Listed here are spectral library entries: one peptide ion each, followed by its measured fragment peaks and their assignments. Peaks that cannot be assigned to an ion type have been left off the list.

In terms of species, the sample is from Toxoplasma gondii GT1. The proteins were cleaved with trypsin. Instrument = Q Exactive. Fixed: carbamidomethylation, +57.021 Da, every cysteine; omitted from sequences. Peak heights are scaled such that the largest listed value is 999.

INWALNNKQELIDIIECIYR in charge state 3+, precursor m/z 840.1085
Mz 175.1186 Int 173 "y1+"
Mz 228.1339 Int 335 "b2+"
Mz 338.1801 Int 135 "y2+"
Mz 342.2039 Int 92 "internal LID"
Mz 372.1653 Int 106 "internal NWA"
Mz 414.2121 Int 195 "b3+"
Mz 468.2212 Int 105 "b4-NH3+"
Mz 485.2491 Int 199 "b4+"
Mz 598.3329 Int 106 "b5+"
Mz 606.3160 Int 137 "b10++"
Mz 611.2955 Int 381 "y4+"
Mz 654.3389 Int 90 "b11-NH3++"
Mz 740.3378 Int 734 "y5+"
Mz 853.4209 Int 889 "y6+"
Mz 966.5031 Int 476 "y7+"
Mz 1081.5319 Int 999 "y8+"
Mz 1194.6108 Int 450 "y9+"
Mz 1211.6198 Int 211 "b10+"
Mz 1307.6987 Int 146 "y10+"
Mz 1324.7021 Int 121 "b11+"
Mz 1436.7471 Int 116 "y11+"
Mz 1564.7897 Int 96 "y12+"
Reliability: almost certain, 99%

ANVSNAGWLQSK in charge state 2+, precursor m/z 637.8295
Mz 101.0713 Int 153 "imm Q"
Mz 129.1024 Int 532 "y1-H2O+"
Mz 130.0869 Int 173 "y1-NH3+"
Mz 147.1131 Int 233 "y1+"
Mz 158.0921 Int 127 "a2+"
Mz 169.0607 Int 214 "b2-NH3+"
Mz 186.0875 Int 999 "b2+"
Mz 234.1456 Int 166 "y2+"
Mz 285.1554 Int 122 "b3+"
Mz 362.2057 Int 135 "y3+"
Mz 475.2881 Int 239 "y4+"
Mz 718.3900 Int 463 "y6+"
Mz 789.4296 Int 376 "y7+"
Mz 903.4646 Int 215 "y8+"
Mz 990.4999 Int 576 "y9+"
Mz 1089.5775 Int 120 "y10+"
Reliability: almost certain, 99%

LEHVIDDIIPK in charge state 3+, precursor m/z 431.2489
Mz 102.0551 Int 53 "imm E"
Mz 110.0716 Int 175 "imm H"
Mz 129.1024 Int 272 "y1-H2O+"
Mz 130.0868 Int 135 "y1-NH3+"
Mz 147.1129 Int 236 "y1+"
Mz 215.1394 Int 68 "a2+"
Mz 226.1557 Int 139 "y2-H2O+"
Mz 237.1356 Int 69 "internal HV"
Mz 244.1657 Int 999 "y2+"
Mz 249.0984 Int 77 "internal EH-H2O"
Mz 267.1090 Int 119 "internal EH"
Mz 344.1427 Int 83 "internal IDD"
Mz 357.2502 Int 196 "y3+"
Mz 366.1772 Int 92 "internal EHV"
Mz 380.1931 Int 430 "b3+"
Mz 451.2671 Int 93 "a4+"
Mz 479.2622 Int 251 "b4+"
Mz 585.3616 Int 62 "y5+"
Mz 592.3459 Int 75 "b5+"
Mz 700.3918 Int 65 "y6+"
Mz 822.3994 Int 235 "b7+"
Reliability: almost certain, 99%

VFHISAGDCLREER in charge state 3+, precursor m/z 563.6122
Mz 120.0811 Int 402 "imm F"
Mz 175.1191 Int 438 "y1+"
Mz 223.1557 Int 320 "internal HI-CO"
Mz 251.1502 Int 169 "internal HI"
Mz 285.1348 Int 106 "internal FH"
Mz 304.1623 Int 272 "y2+"
Mz 384.2038 Int 434 "b3+"
Mz 431.7131 Int 299 "y6++"
Mz 481.5658 Int 417 "y12+++"
Mz 553.2567 Int 110 "y9++"
Mz 596.7729 Int 999 "y10++"
Mz 653.3120 Int 863 "y11++"
Mz 721.8418 Int 220 "y12++"
Mz 722.3454 Int 223 "y12++ M+1"
Reliability: almost certain, 99%

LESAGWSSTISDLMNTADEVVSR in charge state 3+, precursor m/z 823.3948
Mz 175.1190 Int 258 "y1+"
Mz 201.1229 Int 154 "internal IS"
Mz 215.1390 Int 201 "a2+"
Mz 216.0980 Int 146 "internal NT"
Mz 243.1331 Int 281 "b2+"
Mz 262.1503 Int 261 "y2+"
Mz 312.1580 Int 136 "b3-H2O+"
Mz 361.2199 Int 190 "y3+"
Mz 460.2866 Int 229 "y4+"
Mz 589.3287 Int 327 "y5+"
Mz 644.3004 Int 242 "b6+"
Mz 704.3597 Int 559 "y6+"
Mz 775.3917 Int 690 "y7+"
Mz 876.4500 Int 399 "y8+"
Mz 972.4691 Int 287 "y9-H2O+"
Mz 973.4744 Int 481 "y9-NH3+"
Mz 990.4865 Int 999 "y9+"
Mz 1103.5148 Int 168 "y10-H2O+"
Mz 1104.5074 Int 304 "y10-NH3+"
Mz 1121.5249 Int 414 "y10+"
Mz 1234.5684 Int 308 "b12+"
Mz 1349.6416 Int 149 "y12+"
Mz 1419.6547 Int 151 "y13-NH3+"
Mz 1436.6433 Int 186 "y13+"
Reliability: almost certain, 99%

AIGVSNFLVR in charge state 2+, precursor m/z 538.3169
Mz 86.0967 Int 999 "imm L/I"
Mz 87.0555 Int 52 "imm N"
Mz 120.0807 Int 396 "imm F"
Mz 157.1331 Int 534 "a2+"
Mz 175.1185 Int 125 "y1+"
Mz 185.1279 Int 169 "b2+"
Mz 242.1498 Int 119 "b3+"
Mz 270.1800 Int 44 "internal IGV"
Mz 648.3821 Int 44 "y5+"
Mz 735.4129 Int 299 "y6+"
Mz 834.4817 Int 42 "y7+"
Mz 891.5021 Int 517 "y8+"
Reliability: almost certain, 99%